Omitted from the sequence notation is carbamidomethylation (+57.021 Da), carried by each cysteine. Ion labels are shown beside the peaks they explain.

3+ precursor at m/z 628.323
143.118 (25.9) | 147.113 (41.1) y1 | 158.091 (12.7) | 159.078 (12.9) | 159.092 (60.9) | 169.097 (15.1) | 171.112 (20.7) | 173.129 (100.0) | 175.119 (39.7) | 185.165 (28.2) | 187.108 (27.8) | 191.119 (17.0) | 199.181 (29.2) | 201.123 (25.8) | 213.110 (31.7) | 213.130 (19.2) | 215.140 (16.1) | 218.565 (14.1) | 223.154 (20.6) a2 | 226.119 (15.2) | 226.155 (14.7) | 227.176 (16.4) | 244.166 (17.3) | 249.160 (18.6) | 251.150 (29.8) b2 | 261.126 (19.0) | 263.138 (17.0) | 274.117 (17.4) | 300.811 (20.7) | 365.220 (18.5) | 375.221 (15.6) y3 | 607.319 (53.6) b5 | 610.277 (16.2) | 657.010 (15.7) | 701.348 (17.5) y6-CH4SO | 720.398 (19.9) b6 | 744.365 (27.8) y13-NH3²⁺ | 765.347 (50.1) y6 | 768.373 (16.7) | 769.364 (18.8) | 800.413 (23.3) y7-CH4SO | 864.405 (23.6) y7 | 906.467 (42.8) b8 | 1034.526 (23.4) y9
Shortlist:
* HLQIDIEGLVDQM(+15.99)IDK 0.99
Formula: C81H135N21O28S
Calculated mass: 1881.9506 Da
Share of listed intensity explained: 34%
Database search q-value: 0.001
Precursor neutral mass: 1881.947 Da

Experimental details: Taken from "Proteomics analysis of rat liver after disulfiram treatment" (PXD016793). organism=Rattus norvegicus. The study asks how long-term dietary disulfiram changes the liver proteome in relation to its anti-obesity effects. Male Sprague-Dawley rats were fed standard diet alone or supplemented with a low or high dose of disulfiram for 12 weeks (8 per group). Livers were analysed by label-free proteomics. Recorded for this sample: strain: Sprague-Dawley; material: liver; treatment: disulfiram; dose: 100 mg/kg body weight; medium: standard diet; time: 12 weeks. The peptides come from proteins digested with trypsin. Acquisition: HCD on Q Exactive.